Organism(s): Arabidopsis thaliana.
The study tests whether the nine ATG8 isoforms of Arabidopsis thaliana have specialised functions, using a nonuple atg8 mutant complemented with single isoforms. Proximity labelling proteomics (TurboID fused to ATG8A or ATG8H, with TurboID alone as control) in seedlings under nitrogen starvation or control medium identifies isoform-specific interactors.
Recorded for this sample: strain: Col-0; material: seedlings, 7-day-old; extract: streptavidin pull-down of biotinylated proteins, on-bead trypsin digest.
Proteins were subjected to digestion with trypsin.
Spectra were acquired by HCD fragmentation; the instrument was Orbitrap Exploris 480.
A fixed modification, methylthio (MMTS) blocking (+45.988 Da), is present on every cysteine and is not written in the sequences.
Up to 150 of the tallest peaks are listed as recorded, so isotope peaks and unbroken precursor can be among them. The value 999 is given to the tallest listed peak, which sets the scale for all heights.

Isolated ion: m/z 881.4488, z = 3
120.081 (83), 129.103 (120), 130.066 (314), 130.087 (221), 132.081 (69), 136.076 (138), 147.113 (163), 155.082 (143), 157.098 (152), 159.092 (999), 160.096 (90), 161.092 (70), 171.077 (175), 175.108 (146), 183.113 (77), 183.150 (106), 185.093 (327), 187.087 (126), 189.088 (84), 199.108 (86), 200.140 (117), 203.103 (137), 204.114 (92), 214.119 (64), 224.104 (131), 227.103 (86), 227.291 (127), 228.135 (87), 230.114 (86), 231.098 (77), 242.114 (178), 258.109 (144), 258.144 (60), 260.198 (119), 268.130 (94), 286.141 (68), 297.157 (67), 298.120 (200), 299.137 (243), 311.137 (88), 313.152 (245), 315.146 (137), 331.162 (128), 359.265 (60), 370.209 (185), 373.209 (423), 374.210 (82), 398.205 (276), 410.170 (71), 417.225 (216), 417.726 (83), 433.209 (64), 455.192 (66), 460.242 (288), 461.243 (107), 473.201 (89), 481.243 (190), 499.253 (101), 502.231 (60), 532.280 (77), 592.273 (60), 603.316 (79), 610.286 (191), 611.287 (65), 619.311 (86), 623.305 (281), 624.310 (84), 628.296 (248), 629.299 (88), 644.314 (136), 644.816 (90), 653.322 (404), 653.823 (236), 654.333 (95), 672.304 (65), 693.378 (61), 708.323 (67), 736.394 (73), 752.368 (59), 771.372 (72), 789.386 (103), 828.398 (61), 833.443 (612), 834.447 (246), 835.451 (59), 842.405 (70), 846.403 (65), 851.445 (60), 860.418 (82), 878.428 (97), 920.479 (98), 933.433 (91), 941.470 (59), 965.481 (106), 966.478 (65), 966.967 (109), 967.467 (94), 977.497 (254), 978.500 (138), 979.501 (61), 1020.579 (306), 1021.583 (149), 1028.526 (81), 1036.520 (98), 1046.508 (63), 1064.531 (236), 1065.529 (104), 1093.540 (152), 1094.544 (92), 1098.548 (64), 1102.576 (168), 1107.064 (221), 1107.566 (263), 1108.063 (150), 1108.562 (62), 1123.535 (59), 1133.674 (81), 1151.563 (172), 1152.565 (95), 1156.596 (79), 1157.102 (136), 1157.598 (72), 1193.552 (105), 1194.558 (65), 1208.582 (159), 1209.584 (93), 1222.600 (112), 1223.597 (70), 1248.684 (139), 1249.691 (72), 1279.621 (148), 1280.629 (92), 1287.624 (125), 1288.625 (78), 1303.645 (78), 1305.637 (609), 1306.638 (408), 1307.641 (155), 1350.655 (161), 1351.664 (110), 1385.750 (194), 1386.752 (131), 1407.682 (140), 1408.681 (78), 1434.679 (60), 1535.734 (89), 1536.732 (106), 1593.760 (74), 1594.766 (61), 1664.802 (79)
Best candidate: TTQVSATEYYLHDLPSSYNLVLK
Probability correct: 0.99
Monoisotopic mass: 2641.3275 Da; Precursor error: -1.1 ppm; Matched intensity: 21%; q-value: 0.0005; Precursor neutral mass: 2641.325 Da; Order not fixed by the main ion series: S5-T7, E8-L11, D13-L14, S16-L20
Assignments: 129.103: y1-H2O | 130.087: y1-NH3 | 136.076: imm(Y) | 147.113: y1 | 175.108: a2 | 185.093: b2-H2O | 203.103: b2 | 260.198: y2 | 313.152: b3-H2O | 331.162: b3 | 359.265: y3 | 499.253: b5-H2O | 693.378: y12(2+) | 860.418: b15(2+) | 977.497: y16(2+) | 1020.579: y9 | 1021.583: y9 iso1 | 1098.548: y19-NH3(2+) | 1107.064: y19(2+) | 1107.566: y19(2+) iso1 | 1108.063: y19(2+) iso2 | 1108.562: y19(2+) iso3 | 1156.596: y20(2+) | 1157.102: y20(2+) iso1 | 1157.598: y20(2+) iso2 | 1248.684: y11 | 1249.691: y11 iso1 | 1385.750: y12 | 1386.752: y12 iso1